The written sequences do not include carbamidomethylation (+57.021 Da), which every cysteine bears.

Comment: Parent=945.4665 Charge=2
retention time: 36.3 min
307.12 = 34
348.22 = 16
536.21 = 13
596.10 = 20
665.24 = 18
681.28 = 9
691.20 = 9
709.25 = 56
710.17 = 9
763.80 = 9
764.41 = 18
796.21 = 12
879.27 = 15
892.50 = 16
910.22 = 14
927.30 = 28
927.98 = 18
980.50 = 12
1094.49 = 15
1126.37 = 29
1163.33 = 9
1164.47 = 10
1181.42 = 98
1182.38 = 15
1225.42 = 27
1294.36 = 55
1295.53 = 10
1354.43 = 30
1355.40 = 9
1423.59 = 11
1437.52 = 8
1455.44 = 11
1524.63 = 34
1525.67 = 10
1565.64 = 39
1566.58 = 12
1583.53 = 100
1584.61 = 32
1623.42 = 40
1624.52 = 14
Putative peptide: HEVTEISNTDVETQPGK(+6) (confidence 99%)
Molecular formula: C72[13C]6H126N22O32
Calculated mass: 1888.9110 Da
Error: +3.9 ppm
Explained intensity: 84%
Protein match: AHNAK nucleoprotein (Ahnak, E9Q616)
Position in protein: 188-204
Species: Mus musculus
Labelled peaks:
307.12,y3
536.21,y5
596.10,b5
665.24,y6
681.28,a6
691.20,b6-H2O
709.25,b6
710.17,b6 iso1
764.41,y7
796.21,b7
879.27,y8
910.22,b8
980.50,y9
1094.49,y10
1126.37,b10
1163.33,y11-H2O
1164.47,y11-NH3
1181.42,y11
1182.38,y11 iso1
1225.42,b11
1294.36,y12
1295.53,y12 iso1
1354.43,b12
1355.40,b12 iso1
1423.59,y13
1437.52,b13-H2O
1455.44,b13
1524.63,y14
1525.67,y14 iso1
1565.64,b14-H2O
1583.53,b14
1584.61,b14 iso1

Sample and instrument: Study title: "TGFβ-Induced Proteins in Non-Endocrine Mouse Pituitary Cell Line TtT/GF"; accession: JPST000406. Organism(s): Mus musculus. Experimental condition: strain: TtT/GF; material: cultured cells; silac mix: vehicle (light) and SB431542 TGFβ receptor I inhibitor (heavy); fraction: fraction 2. The digestion used trypsin. Analysis was carried out on LTQ Orbitrap. Fragment m/z values are accurate only to about 0.5.